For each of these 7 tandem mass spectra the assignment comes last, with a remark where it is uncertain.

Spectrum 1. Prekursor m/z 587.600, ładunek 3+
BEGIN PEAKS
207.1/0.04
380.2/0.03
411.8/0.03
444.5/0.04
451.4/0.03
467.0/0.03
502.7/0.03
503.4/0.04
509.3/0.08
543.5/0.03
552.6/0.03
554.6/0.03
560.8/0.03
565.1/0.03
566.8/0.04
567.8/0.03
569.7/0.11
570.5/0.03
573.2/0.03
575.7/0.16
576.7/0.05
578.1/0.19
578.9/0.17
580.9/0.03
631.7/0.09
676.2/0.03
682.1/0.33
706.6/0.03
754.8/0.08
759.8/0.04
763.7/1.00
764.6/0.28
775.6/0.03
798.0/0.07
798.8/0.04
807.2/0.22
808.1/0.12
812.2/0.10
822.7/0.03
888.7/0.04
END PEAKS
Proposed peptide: FSYTEEAYHEELNK selected as M+1, 0.98
Modifications: none
Share of listed intensity explained: 49%
Cleavages seen: 5 of 13
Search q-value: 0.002
Explained peaks:
y4: 503.4
y9++: 566.8
y10++: 631.7
y11++: 682.1
y12++: 763.7
b3-H2O: 380.2
a2: 207.1
y12-H2O++ or y12-NH3++: 754.8
y13++ or b13++: 807.2

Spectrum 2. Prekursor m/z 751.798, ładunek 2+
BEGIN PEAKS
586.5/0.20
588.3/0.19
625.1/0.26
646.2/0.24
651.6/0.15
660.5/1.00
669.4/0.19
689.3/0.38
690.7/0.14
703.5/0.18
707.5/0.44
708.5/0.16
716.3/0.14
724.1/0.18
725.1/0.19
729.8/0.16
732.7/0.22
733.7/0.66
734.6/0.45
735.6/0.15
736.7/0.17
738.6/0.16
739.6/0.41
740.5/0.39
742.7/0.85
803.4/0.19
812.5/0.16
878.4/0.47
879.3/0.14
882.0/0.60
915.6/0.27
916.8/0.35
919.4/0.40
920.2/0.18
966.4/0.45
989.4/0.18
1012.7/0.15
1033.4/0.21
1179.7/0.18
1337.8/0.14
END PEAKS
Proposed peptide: unknown

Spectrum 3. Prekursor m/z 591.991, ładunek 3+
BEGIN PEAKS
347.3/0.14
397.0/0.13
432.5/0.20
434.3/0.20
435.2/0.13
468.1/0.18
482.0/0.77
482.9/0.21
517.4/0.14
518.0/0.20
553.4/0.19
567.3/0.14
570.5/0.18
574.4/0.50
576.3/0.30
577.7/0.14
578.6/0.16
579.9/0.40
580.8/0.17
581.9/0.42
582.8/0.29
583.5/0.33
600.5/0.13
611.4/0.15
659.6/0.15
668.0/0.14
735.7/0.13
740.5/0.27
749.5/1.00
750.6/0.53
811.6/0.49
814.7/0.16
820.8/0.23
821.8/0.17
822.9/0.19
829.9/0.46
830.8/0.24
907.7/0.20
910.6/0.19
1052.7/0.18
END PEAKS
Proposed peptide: KISAHIAAAVAETAYEK selected as M+1, 0.99
Modifications: none
Share of listed intensity explained: 41%
Cleavages seen: 9 of 16
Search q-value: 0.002
Explained peaks:
y5: 611.4
y6: 740.5
y7: 811.6
y8: 910.6
y10: 1052.7
y16++: 822.9
b8++: 397.0
b9++: 432.5
b10++: 482.0
b11++: 517.4
b12++: 581.9
b14++: 668.0
b15++: 749.5

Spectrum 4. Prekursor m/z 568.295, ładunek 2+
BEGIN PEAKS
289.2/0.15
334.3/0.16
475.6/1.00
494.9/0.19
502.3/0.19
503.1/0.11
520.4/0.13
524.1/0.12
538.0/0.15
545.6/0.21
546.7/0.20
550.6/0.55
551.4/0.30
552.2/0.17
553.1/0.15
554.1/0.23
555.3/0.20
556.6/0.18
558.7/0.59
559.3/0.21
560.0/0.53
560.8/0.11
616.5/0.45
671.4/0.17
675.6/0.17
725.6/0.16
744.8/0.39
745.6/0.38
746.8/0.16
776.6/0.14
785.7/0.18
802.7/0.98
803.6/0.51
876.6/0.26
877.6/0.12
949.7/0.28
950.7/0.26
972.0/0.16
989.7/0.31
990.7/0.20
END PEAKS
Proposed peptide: N(deam)AFGEGWLIK, 0.95
Modifications: deamidation on N1
Share of listed intensity explained: 46%
Cleavages seen: 6 of 9
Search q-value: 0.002
Explained peaks:
y5: 616.5
y6: 745.6
y7: 802.7
y8: 949.7
y8++: 475.6
b3: 334.3
b5: 520.4
b8: 876.6
b9: 989.7
b5-H2O: 502.3
y6 isotope: 746.8
y7 isotope: 803.6
b8 isotope: 877.6
b9 isotope: 990.7

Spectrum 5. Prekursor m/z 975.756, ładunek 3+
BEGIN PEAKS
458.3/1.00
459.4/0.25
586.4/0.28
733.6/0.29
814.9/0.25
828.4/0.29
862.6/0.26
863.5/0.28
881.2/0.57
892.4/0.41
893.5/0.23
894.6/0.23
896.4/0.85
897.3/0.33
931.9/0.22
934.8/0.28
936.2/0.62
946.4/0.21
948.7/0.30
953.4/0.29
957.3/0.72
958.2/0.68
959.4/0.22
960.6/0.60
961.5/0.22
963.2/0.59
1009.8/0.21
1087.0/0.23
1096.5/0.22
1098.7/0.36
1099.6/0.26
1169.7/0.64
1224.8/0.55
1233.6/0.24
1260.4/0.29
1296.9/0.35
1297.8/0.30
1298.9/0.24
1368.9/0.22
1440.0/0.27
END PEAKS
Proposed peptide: NGEGQYDGATFGVAAGDSDTFEFQPGER selected as M+3, 0.50; or N(deam)GEGQYDGATFGVAAGDSDTFEFQPGER selected as M+2, 0.35
Deamidation and a 13C precursor both add about 1 Da.
Protein match: Jacalin-type lectin domain-containing protein (SELMODRAFT_417619, D8S316)
Organism: Selaginella moellendorffii
Explained peaks, assuming the first:
y4: 458.3
y5: 586.4
y6: 733.6
y7: 862.6
y8: 1009.8
y16++: 863.5
b13: 1296.9
b20++: 957.3
b20-H2O++: 948.7
y4 isotope: 459.4
b13 isotope: 1297.8

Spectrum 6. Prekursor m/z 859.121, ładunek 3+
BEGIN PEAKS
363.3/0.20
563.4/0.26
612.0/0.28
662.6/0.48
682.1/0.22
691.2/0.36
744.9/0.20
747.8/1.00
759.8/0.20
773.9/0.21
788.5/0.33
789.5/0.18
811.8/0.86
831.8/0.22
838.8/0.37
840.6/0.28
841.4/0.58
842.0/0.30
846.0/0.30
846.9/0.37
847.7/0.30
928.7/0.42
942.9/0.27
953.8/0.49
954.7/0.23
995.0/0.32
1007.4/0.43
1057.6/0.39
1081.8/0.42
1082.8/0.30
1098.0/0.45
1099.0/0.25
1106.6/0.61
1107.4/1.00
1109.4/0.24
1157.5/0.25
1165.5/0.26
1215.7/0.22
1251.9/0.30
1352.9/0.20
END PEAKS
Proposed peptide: KSHAEGLLSSLVTGLQDFQTVTDK selected as M+1, 0.90
Modifications: none
Share of listed intensity explained: 52%
Cleavages seen: 10 of 23
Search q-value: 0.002
Protein match: peptidylprolyl isomerase (SELMODRAFT_413851, D8RQF0)
Organism: Selaginella moellendorffii
Explained peaks:
y3: 363.3
y5: 563.4
y7: 838.8
y8: 953.8
y9: 1081.8
y11: 1251.9
y12: 1352.9
b12++: 612.0
b13++: 662.6
b14++: 691.2
b15++: 747.8
b16++: 811.8
b18++: 942.9
b21++: 1106.6
b22++: 1157.5
b14-H2O++: 682.1
b21-H2O++: 1098.0
y8 isotope: 954.7
y9 isotope: 1082.8

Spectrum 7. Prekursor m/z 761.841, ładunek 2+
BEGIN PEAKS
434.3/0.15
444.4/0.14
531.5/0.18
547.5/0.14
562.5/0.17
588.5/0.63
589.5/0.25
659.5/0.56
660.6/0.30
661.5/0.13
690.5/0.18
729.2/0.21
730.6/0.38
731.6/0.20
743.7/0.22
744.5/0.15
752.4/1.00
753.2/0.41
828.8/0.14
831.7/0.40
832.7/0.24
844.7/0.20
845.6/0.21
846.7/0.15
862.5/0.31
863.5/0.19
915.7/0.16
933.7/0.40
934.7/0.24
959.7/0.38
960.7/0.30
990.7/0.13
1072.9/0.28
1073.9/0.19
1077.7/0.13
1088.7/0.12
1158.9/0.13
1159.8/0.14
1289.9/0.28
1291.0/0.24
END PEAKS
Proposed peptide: DTDNDDWIIADTK selected as M+1, 0.65
Explained peaks:
y4: 434.3
y5: 547.5
b7: 862.5
b9: 1088.7
precursor-H2O++: 752.4
b7 isotope: 863.5

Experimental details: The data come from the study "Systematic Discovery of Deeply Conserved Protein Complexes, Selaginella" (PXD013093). Sample: Selaginella moellendorffii. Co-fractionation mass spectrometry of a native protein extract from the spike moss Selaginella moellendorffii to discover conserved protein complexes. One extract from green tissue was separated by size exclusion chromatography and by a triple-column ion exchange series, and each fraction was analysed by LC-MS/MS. Enzymatic digestion was performed using trypsin. The measurements were made on Orbitrap Fusion Lumos. Fragment masses are of low resolution, good to about 0.5 m/z.